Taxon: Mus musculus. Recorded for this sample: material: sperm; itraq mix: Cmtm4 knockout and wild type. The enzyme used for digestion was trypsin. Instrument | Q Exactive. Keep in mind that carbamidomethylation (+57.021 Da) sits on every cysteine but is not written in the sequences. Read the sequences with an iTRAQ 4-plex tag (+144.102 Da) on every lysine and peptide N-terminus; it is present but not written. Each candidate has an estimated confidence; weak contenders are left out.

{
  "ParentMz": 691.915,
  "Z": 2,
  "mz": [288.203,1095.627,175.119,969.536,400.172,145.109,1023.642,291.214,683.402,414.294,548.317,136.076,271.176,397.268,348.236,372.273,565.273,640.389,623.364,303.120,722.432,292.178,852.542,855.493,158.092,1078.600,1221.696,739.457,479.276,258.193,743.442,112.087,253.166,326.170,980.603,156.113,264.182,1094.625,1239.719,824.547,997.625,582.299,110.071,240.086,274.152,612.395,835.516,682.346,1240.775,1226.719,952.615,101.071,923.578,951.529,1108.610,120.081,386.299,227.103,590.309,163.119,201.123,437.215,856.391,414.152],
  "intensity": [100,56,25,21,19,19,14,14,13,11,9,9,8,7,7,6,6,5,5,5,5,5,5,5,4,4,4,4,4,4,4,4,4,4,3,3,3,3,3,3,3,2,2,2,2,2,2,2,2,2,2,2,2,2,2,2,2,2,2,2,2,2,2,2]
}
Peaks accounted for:
175.12  y1 +R
288.20  y2 +L
743.44  y6
969.54  y8 +PE
258.19  b1 +L
414.29  b2 +R
640.39  b4 +PE
739.46  b5 +V
852.54  b6 +L
980.60  b7 +Q
1095.63  b8 +D
548.32  b8++
158.09  y1-NH3
271.18  y2-NH3
951.53  y8-H2O
1108.61  y9-NH3
397.27  b2-NH3
623.36  b4-NH3
722.43  b5-NH3
835.52  b6-NH3
1078.60  b8-NH3
386.30  a2
612.40  a4
824.55  a6
683.40  parent-NH3++
227.10  internal PE
326.17  internal PEV
101.07  imm Q
112.09  imm R-NH3
145.11  tag ion
Best hit: LRPEVLQDLR, 99%
Modifications: only the fixed ones | Formula: C58[13C]3H107N18[15N]O17 | Calculated monoisotopic mass: 1381.8163 Da | Matched intensity: 70% | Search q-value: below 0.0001 | Protein's organism: Mus musculus | Order not shown by the fragments: P3-E4